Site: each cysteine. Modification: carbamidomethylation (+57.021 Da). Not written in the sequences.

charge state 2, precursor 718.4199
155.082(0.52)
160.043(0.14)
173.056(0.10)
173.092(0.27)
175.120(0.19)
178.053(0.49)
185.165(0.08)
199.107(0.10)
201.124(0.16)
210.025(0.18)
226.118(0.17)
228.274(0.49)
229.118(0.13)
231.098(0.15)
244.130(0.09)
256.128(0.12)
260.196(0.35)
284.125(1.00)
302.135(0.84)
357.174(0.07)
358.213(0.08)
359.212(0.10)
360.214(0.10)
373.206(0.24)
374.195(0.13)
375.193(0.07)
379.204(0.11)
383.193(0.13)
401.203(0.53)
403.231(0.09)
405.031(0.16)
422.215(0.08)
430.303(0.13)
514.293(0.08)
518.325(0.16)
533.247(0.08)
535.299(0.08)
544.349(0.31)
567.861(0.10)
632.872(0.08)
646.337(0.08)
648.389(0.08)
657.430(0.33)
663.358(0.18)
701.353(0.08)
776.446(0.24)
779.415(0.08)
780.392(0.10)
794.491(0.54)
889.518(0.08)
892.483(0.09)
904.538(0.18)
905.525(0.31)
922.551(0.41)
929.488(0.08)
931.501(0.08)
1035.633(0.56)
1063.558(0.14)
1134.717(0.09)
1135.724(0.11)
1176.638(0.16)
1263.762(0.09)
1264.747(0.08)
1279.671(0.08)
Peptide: ATEVIQHLNGLLK 0.99
PTMs: none | Molecular formula: C64H110N18O19 | Theoretical neutral mass: 1434.8195 Da | Precursor error: +4.0 ppm | Intensity explained: 62% | Precursor neutral mass: 1434.825 Da
Fragment assignments: 155.082: b2-18 | 173.092: b2 | 201.124: internal EV-28 | 229.118: internal EV | 231.098: internal TE | 260.196: y2 | 284.125: b3-18 | 302.135: b3 | 383.193: b4-18 | 401.203: b4 | 422.215: internal HLNG | 430.303: y4 | 514.293: b5 | 518.325: y9^2 | 544.349: y5 | 567.861: y10^2 | 657.430: y6 | 779.415: b7 | 794.491: y7 | 892.483: b8 | 905.525: y8-17 | 922.551: y8 | 1035.633: y9 | 1063.558: b10 | 1134.717: y10 | 1135.724: y10 isotope | 1176.638: b11 | 1263.762: y11

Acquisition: The sample was obtained from Temnothorax nylanderi. The protease used was trypsin. Acquired on Q Exactive HF with HCD.